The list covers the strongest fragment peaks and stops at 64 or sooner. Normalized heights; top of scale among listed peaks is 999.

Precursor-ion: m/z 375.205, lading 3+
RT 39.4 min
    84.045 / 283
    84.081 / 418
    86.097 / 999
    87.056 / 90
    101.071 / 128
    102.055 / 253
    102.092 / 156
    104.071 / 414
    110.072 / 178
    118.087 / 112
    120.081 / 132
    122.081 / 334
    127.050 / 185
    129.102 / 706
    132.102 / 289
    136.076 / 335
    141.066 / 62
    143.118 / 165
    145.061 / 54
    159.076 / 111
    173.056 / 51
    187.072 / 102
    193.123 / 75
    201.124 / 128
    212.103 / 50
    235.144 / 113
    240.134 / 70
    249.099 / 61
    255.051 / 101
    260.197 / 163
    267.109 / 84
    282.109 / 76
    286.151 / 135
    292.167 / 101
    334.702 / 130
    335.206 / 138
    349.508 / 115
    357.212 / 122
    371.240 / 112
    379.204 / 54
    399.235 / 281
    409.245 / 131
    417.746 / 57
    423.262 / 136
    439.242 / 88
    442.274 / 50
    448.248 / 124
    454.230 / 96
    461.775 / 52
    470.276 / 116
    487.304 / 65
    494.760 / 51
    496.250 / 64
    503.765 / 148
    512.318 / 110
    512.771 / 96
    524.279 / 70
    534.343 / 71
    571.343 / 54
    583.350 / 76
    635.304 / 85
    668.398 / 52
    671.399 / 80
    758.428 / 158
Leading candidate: VEHSHVRFL 0.99
Modifications: none
Formula: C51H78N16O13
Calculated monoisotopic mass: 1122.5934 Da
Cleavages seen: 6 of 8
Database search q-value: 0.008
Measured neutral mass: 1122.593 Da
Peak assignments:
    84.045 / 283 imm(E-H2O)
    84.081 / 418 unknown
    86.097 / 999 imm(L/I)
    87.056 / 90 unknown
    101.071 / 128 unknown
    102.055 / 253 imm(E)
    102.092 / 156 unknown
    104.071 / 414 unknown
    110.072 / 178 imm(H)
    118.087 / 112 unknown
    120.081 / 132 imm(F)
    122.081 / 334 unknown
    127.050 / 185 unknown
    129.102 / 706 unknown
    132.102 / 289 y1
    136.076 / 335 unknown
    141.066 / 62 unknown
    143.118 / 165 unknown
    145.061 / 54 unknown
    159.076 / 111 unknown
    173.056 / 51 unknown
    187.072 / 102 unknown
    193.123 / 75 unknown
    201.124 / 128 a2
    212.103 / 50 unknown
    235.144 / 113 unknown
    240.134 / 70 unknown
    249.099 / 61 unknown
    255.051 / 101 unknown
    260.197 / 163 unknown
    267.109 / 84 unknown
    282.109 / 76 unknown
    286.151 / 135 unknown
    292.167 / 101 unknown
    334.702 / 130 unknown
    335.206 / 138 unknown
    349.508 / 115 unknown
    357.212 / 122 unknown
    371.240 / 112 unknown
    379.204 / 54 unknown
    399.235 / 281 unknown
    409.245 / 131 unknown
    417.746 / 57 unknown
    423.262 / 136 unknown
    439.242 / 88 y7-H2O++
    442.274 / 50 unknown
    448.248 / 124 y7++
    454.230 / 96 unknown
    461.775 / 52 unknown
    470.276 / 116 unknown
    487.304 / 65 unknown
    494.760 / 51 unknown
    496.250 / 64 unknown
    503.765 / 148 y8-H2O++
    512.318 / 110 unknown
    512.771 / 96 y8++
    524.279 / 70 unknown
    534.343 / 71 y4
    571.343 / 54 unknown
    583.350 / 76 unknown
    635.304 / 85 unknown
    668.398 / 52 unknown
    671.399 / 80 y5
    758.428 / 158 y6

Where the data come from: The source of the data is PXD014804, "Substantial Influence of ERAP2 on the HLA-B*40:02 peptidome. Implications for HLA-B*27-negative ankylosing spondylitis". Source species: Homo sapiens. Prep note: protease digestion skipped. How were the spectra acquired? On Q Exactive, using HCD.